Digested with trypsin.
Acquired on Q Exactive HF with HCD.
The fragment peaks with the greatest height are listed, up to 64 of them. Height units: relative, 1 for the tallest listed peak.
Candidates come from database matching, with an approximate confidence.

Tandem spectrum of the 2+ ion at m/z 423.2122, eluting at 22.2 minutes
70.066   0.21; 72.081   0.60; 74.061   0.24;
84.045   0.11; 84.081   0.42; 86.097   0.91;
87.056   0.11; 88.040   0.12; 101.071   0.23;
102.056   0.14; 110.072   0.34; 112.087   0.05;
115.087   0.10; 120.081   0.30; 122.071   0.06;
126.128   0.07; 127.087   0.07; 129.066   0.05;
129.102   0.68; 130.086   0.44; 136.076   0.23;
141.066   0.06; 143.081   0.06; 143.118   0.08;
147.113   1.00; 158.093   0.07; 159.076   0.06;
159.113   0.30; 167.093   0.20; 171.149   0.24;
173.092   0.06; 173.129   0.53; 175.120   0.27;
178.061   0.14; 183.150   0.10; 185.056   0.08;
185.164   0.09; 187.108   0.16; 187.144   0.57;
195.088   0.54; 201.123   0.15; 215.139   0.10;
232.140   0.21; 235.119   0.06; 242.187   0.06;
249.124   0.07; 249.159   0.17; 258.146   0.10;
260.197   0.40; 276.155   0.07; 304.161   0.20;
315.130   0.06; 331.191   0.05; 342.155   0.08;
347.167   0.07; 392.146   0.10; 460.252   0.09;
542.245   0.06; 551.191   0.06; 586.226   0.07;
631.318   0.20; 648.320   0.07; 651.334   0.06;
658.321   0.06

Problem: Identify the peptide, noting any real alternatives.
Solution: GHFEDIK 0.85

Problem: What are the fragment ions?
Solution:
immonium E-H2O 84.045
immonium K-NH3 84.081
immonium L/I 86.097
immonium D 88.040
immonium E 102.056
immonium H 110.072
immonium F 120.081
y1-H2O 129.102
y1-NH3 130.086
y1 147.113
a2 167.093
b2 195.088
y2-H2O 242.187
y2 260.197
b3 342.155
int FED 392.146
b5 586.226
y5 651.334

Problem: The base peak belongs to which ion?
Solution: m/z 147.113 represents y1, namely the last residue (K), charge 1+.